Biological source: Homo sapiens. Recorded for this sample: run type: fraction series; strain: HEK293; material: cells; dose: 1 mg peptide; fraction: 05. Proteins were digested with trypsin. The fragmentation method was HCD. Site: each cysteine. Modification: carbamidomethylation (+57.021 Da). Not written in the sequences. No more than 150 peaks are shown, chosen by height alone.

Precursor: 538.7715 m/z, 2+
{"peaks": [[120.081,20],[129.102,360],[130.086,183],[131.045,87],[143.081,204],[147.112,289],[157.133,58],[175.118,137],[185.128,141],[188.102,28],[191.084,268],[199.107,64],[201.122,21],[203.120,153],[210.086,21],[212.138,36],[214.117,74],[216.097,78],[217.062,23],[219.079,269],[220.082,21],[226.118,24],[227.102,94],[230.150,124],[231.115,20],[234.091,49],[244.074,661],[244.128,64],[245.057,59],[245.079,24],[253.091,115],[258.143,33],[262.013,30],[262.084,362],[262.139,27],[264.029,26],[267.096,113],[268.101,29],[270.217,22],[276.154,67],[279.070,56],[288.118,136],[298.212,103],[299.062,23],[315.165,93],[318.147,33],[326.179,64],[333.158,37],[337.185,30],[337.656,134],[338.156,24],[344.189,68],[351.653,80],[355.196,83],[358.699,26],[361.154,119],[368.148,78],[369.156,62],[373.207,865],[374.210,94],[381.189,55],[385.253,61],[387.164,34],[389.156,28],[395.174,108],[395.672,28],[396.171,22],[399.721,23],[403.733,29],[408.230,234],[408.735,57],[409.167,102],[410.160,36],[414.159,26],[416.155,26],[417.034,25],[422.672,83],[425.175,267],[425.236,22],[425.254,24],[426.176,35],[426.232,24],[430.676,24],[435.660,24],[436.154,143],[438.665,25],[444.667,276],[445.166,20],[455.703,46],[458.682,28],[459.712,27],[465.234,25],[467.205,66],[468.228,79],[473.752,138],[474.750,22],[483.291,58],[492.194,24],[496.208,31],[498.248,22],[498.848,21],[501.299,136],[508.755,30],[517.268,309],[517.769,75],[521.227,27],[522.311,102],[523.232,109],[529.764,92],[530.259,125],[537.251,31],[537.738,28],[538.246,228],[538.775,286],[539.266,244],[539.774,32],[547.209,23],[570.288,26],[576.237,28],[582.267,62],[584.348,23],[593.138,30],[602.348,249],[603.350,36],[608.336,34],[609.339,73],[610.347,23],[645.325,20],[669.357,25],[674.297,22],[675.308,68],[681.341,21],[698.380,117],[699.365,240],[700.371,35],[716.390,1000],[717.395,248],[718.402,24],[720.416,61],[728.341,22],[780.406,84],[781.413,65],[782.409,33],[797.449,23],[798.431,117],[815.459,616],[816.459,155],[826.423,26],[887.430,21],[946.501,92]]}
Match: (+43.01)-SMVNTKPEK 99%
Formula: C44H77N13O16S; Cleavages seen: 8 of 8; Taxon: Homo sapiens
Explained peaks: 129.102 is y1-H2O | 130.086 is y1-NH3 | 131.045 is b1 | 147.112 is y1 | 188.102 is internal-NT-CO | 199.107 is internal-PE-CO | 203.120 is internal-MV-CO | 212.138 is internal-TK-H2O | 214.117 is internal-VN | 216.097 is internal-NT | 227.102 is internal-PE | 230.150 is internal-TK | 231.115 is internal-MV | 234.091 is a2 | 244.074 is b2-H2O | 245.079 is b2-H2O isotope | 258.143 is y2-H2O | 262.084 is b2 | 276.154 is y2 | 315.165 is internal-VNT | 326.179 is internal-NTK-H2O | 333.158 is a3 | 344.189 is internal-NTK | 355.196 is y3-H2O | 358.699 is y6 2+ | 361.154 is b3 | 373.207 is y3 | 374.210 is y3 isotope | 399.721 is y7-NH3 2+ | 408.230 is y7 2+ | 408.735 is y7 2+ isotope | 473.752 is y8 2+ | 483.291 is y4-H2O | 501.299 is y4 | 529.764 is parent-H2O 2+ | 530.259 is parent-NH3 2+ | 538.775 is parent 2+ | 576.237 is b5 | 602.348 is y5 | 603.350 is y5 isotope | 698.380 is y6-H2O | 699.365 is y6-NH3 | 700.371 is y6-NH3 isotope | 716.390 is y6 | 717.395 is y6 isotope | 718.402 is y6 2nd isotope | 797.449 is y7-H2O | 798.431 is y7-NH3 | 815.459 is y7 | 816.459 is y7 isotope | 946.501 is y8